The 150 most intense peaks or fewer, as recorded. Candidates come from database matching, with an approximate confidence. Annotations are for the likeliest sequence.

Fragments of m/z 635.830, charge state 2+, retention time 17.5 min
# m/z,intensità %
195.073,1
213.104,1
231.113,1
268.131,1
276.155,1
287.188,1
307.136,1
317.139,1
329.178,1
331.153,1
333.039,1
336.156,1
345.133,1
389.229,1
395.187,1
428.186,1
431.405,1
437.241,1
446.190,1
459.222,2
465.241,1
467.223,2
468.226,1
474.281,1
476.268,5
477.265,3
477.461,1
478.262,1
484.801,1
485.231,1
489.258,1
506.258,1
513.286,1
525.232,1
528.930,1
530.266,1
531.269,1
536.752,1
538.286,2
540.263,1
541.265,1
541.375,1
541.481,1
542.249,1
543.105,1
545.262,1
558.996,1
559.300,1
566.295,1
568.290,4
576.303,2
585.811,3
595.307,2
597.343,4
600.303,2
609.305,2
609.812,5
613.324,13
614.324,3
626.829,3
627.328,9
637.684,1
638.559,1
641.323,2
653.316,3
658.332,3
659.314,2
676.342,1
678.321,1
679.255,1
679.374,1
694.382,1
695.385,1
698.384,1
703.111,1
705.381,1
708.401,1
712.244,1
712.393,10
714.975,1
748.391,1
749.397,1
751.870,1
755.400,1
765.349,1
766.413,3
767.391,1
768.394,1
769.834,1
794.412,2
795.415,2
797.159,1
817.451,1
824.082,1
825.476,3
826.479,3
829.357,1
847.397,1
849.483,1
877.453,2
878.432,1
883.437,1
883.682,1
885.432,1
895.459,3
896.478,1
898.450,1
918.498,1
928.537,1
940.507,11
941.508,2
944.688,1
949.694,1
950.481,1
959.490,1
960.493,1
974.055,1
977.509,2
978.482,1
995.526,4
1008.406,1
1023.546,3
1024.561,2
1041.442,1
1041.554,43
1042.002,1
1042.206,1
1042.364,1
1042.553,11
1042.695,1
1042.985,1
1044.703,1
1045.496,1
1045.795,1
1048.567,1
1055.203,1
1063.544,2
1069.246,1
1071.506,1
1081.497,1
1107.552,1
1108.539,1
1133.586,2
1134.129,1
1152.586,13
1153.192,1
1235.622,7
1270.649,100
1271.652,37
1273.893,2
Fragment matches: 276.16 is y2 +EK | 389.23 is y3 +L | 476.27 is y4 +S | 613.32 is y5 +H | 712.39 is y6 +V | 825.48 is y7 +L | 940.51 is y8 +D | 1041.55 is y9 +T | 331.15 is b3 +TQT | 446.19 is b4 +D | 658.33 is b6 +LV | 995.53 is b9 +HSL | 595.31 is y5-H2O | 694.38 is y6-H2O | 1023.55 is y9-H2O | 1152.59 is y10-NH3 | 576.30 is y10-H2O^2 | 541.27 is b5-H2O | 542.25 is b5-NH3 | 641.32 is b6-NH3 | 977.51 is b9-H2O | 978.48 is b9-NH3 | 489.26 is b9-H2O^2 | 626.83 is p-H2O^2 | 627.33 is p-NH3^2 | 1270.65 is p | 465.24 is internal DLVH | 467.22 is internal HSLE | 468.23 is internal HSLE iso1 | 614.32 is y5 iso1 | 695.39 is y6-H2O iso1 | 826.48 is y7 iso1 | 941.51 is y8 iso1 | 1271.65 is p iso1
Candidates, best first:
1. TQTDLVHSLEK (prob. 99%)
PTMs: none
Molecular formula: C54H91N15O20
Calculated mass: 1269.6565 Da
Share of listed intensity explained: 69%
Bonds covered: 8 of 10
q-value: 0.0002

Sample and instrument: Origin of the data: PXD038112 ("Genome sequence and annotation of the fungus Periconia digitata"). Organism of origin: Periconia digitata. Conditions of this sample: strain: Y3 (CNCM I-4278); material: mycelium. Proteolysis was carried out with trypsin. The measurements were made on timsTOF Pro.